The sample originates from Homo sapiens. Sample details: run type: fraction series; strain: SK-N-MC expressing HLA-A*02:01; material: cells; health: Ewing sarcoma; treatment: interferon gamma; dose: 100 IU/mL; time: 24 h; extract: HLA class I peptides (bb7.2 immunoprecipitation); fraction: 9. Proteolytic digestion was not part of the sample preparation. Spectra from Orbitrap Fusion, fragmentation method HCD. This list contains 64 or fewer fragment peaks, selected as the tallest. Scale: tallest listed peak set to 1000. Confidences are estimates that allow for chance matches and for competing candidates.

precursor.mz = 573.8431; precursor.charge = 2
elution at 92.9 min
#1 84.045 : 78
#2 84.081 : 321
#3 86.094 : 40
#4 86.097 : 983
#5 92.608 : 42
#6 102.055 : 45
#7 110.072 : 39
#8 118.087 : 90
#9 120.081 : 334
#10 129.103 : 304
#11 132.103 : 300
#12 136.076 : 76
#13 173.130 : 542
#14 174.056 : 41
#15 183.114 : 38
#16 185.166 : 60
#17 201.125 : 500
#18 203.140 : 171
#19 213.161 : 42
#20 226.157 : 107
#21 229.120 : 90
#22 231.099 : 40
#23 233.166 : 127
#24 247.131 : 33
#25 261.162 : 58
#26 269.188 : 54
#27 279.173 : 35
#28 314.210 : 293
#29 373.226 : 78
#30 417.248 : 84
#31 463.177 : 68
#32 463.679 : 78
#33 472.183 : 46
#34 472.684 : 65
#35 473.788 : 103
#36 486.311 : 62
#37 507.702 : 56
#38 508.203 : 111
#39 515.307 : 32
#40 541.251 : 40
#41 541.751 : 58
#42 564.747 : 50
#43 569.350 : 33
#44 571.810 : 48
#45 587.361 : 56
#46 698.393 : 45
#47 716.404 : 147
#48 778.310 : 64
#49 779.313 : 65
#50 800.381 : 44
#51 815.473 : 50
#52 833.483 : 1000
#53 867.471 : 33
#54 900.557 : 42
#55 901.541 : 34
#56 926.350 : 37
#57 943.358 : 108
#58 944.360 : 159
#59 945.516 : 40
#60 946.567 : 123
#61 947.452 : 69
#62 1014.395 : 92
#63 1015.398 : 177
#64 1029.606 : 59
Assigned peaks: {"118.087": "y1", "247.131": "y2", "833.483": "y7", "417.248": "y7++", "946.567": "y8", "473.788": "y8++", "201.125": "b2", "314.210": "b3", "900.557": "b8", "1029.606": "b9", "515.307": "b9++", "229.120": "y2-H2O", "815.473": "y7-H2O", "183.114": "b2-H2O", "173.130": "a2", "226.157": "internal PK", "231.099": "internal TE", "233.166": "internal FL-CO", "261.162": "internal FL", "373.226": "internal PKF", "486.311": "internal IPKF", "587.361": "internal PKFLT", "716.404": "internal PKFLTE", "84.045": "immonium E-H2O", "84.081": "immonium K-NH3", "86.097": "immonium L/I", "102.055": "immonium E", "120.081": "immonium F"}
Assignment: SLIPKFLTEV (0.90)
Modifications: none; Chemical formula: C55H91N11O15; Mass error: +1.8 ppm; Share of listed intensity explained: 66%; Source protein: Mediator of RNA polymerase II transcription subunit 23 (MED23, Q9ULK4); Protein positions: 1225-1234; Measured neutral mass: 1145.672 Da